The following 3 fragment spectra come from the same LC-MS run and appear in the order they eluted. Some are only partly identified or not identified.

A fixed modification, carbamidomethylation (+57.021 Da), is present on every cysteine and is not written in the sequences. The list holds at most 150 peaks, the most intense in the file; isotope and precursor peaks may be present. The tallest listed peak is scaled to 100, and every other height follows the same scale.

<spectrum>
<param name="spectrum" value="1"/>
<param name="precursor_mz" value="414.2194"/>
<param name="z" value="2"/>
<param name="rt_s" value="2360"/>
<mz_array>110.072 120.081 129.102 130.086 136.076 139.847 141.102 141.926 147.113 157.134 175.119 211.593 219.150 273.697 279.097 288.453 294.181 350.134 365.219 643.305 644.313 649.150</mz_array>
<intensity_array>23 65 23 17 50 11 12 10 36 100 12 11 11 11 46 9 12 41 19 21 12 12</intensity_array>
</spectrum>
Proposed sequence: unknown

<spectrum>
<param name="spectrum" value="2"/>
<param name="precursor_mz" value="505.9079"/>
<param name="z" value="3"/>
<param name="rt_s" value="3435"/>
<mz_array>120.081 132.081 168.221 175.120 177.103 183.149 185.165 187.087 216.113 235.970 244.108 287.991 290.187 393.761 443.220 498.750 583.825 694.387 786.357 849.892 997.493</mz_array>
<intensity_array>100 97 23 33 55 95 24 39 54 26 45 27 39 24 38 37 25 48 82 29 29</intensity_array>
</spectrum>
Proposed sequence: GWFEPIVEDMHR
How sure: probable
Other possibilities: -
Monoisotopic mass: 1514.6976 Da
From protein: Apolipoprotein E (Apoe, P08226)
Taxon: Mus musculus
Fragment matches: 120.081 (imm. F), 786.357 (y6+), 216.113 (a2+), 244.108 (b2+), 443.220 (y3+), 498.750 (y8++), 175.120 (y1+)

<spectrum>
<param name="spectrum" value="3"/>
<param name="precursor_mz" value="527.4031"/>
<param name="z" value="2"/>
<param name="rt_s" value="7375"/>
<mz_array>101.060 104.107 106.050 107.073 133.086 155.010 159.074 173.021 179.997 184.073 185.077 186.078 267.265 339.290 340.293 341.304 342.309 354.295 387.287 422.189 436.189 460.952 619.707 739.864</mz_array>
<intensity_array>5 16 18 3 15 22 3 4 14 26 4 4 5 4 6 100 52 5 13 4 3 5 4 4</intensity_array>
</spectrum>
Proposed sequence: unidentified

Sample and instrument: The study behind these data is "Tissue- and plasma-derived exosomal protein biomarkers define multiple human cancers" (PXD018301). The study's record names Homo sapiens and Mus musculus. Recorded for this sample: strain: AsPC-1 (pancreatic cancer cell line); material: exosomes from cell culture supernatant; extract: sequential ultracentrifugation, tryptic digest. The sample was digested using trypsin. Fragmentation technique: HCD.